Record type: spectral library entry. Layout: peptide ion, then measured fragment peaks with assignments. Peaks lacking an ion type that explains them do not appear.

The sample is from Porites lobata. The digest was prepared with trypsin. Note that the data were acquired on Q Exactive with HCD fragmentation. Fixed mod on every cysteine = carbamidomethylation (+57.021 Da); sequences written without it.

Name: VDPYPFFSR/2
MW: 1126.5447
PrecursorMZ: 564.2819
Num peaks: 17
120.081 8 F immonium
136.076 16 Y immonium
175.119 5 y1
187.108 18 a2
215.103 14 b2
262.151 1 y2
312.155 7 b3
327.174 25 y5(2+)
376.150 3 int DPY
392.195 3 y3-17
408.706 8 y6(2+)
409.219 3 y3
457.232 4 y7(2+)
556.289 7 y4
653.340 100 y5
816.403 7 y6
913.456 20 y7
Est. probability: 0.99

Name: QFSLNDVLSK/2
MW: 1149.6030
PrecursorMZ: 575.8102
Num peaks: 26
84.045 7 Q-17 immonium
84.081 11 K-17 immonium
86.097 100 L/I immonium
101.071 7 a1
120.081 63 F immonium
129.102 25 y1-18
130.086 9 y1-17
147.113 21 y1
173.128 10 int SL-28
185.165 16 int VL-28
201.123 9 int SL
213.160 11 int VL
234.145 20 y2
248.139 11 a2
258.124 6 b2-18
259.108 4 b2-17
329.146 5 int NDV
347.229 10 y3
446.297 5 y4
561.324 6 y5
566.803 22 precursor-18(2+)
675.366 15 y6
687.310 7 b6-18
786.385 5 b7-18
788.448 5 y7
875.485 11 y8
Est. probability: 0.99

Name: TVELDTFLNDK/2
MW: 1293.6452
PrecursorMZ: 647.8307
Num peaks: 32
102.055 2 E immonium
120.081 17 F immonium
129.102 7 y1-18
130.086 3 y1-17
147.113 7 y1
173.128 100 a2
183.113 2 b2-18
201.123 40 b2
215.139 6 int EL-28
217.082 1 int DT
225.123 3 int EL-18
228.134 1 int LN
229.118 4 int VE
233.165 8 int FL-28
243.134 2 int EL
261.160 6 int FL
262.140 3 y2
312.155 2 b3-18
330.166 11 b3
346.139 1 int DTF-18
359.156 2 y3-17
364.151 1 int DTF
376.182 10 y3
477.233 1 int LDTF
489.267 7 y4
636.335 6 y5
737.382 7 y6
835.388 1 y7-17
852.409 12 y7
965.493 10 y8
1076.523 5 y9-18
1094.536 21 y9
Est. probability: 0.99

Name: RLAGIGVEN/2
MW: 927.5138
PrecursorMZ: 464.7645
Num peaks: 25
72.081 40 V immonium
84.045 19 E-18 immonium
86.097 29 L/I immonium
87.056 18 N immonium
102.055 24 E immonium
129.102 13 int GV-28
133.061 100 y1
143.118 6 int GI-28
157.097 5 int GV
171.113 4 int GI
228.134 4 int GIG
229.118 2 int VE
244.093 42 y2-18
262.103 11 y2
284.682 2 b6(2+)
286.139 2 int GVE
341.229 1 b3
398.251 5 b4
483.339 9 a5
511.336 9 b5
568.357 31 b6
639.430 29 a7
667.424 26 b7
768.472 13 a8
796.467 22 b8
Est. probability: 0.99